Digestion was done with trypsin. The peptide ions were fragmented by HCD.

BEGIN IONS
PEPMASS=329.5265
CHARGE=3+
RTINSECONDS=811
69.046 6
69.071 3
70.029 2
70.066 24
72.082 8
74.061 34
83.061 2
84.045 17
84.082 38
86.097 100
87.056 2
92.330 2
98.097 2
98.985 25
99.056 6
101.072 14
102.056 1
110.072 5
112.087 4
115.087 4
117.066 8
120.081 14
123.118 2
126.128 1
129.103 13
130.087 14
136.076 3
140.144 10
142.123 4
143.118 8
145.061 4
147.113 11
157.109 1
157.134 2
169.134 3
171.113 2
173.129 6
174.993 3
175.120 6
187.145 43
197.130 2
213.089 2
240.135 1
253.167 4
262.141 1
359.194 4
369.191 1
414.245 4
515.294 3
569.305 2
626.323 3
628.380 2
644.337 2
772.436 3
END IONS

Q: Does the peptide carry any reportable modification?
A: None to report.

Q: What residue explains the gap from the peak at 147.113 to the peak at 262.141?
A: The step is 115.028; aspartate (D) has residue mass 115.027 and matches it.

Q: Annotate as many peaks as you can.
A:
ion	m/z
imm P	70.066
y1^2+	74.061
imm K-17	84.082
imm L/I	86.097
imm R-17	112.087
int(GS-28)	117.066
y1-18	129.103
y1-17	130.087
int(LG-28)	143.118
int(GS)	145.061
y1	147.113
int(LG)	171.113
a2	187.145
b2-18	197.130
int(PD)	213.089
y2	262.141
b4	359.194
int(RPD)	369.191
int(GSLR)	414.245
y4	515.294
b6	628.380
y7	772.436

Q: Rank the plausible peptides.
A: TLGSLRPDK - 99%

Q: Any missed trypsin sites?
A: No, none.

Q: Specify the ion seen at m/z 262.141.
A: The peak at m/z 262.141 is assigned to y2, which represents the last 2 residues (DK), charge 1+.

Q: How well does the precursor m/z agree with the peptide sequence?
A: The calculated m/z equals 329.5258; accordingly, the error equals +2.0 ppm.

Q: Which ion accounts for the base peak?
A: m/z 86.097 is labelled imm L/I, which refers to the immonium ion of leucine or isoleucine.